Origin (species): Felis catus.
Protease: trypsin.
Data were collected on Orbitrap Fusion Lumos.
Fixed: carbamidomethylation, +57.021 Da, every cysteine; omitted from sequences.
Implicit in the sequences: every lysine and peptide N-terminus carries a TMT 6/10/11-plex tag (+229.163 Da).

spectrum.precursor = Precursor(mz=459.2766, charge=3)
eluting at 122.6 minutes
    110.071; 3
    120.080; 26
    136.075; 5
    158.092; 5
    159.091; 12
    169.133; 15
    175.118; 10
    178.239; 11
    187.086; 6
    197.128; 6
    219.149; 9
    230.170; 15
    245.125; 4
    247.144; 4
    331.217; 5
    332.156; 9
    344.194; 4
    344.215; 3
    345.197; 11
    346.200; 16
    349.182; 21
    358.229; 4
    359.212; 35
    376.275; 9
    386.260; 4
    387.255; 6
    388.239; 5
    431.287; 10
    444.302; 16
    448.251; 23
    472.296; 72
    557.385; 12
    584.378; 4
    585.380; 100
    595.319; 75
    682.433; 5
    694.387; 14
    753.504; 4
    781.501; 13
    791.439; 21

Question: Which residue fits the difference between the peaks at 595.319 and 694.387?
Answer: Measured gap 99.068 versus residue mass 99.068: a match to valine (V).

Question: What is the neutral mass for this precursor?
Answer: Applying (m/z − 1.00728) × 3 yields 1374.808 Da.

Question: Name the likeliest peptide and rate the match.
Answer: EIIPVFVSSR (99%)

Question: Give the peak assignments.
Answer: {"b3": 585.380, "y5": 595.319, "b2": 472.296, "b1": 359.212, "imm F": 120.080, "y4": 448.251, "y3": 349.182, "y7": 791.439, "a2": 444.302, "tag ion": 230.170, "int PV-CO": 169.133, "y6": 694.387, "b5": 781.501, "a3": 557.385, "y1": 175.118, "int VF-CO": 219.149, "y3-NH3": 332.156, "int PV": 197.128, "y1-NH3": 158.092, "a1": 331.217, "b4": 682.433, "a5": 753.504, "y2-NH3": 245.125, "int VF": 247.144, "int PVF": 344.194}

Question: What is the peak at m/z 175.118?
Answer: The peak at m/z 175.118 comes from y1, that is, the last residue (R), charge 1+.

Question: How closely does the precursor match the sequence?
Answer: The mass error is +0.4 ppm, as the calculated m/z is 459.2764.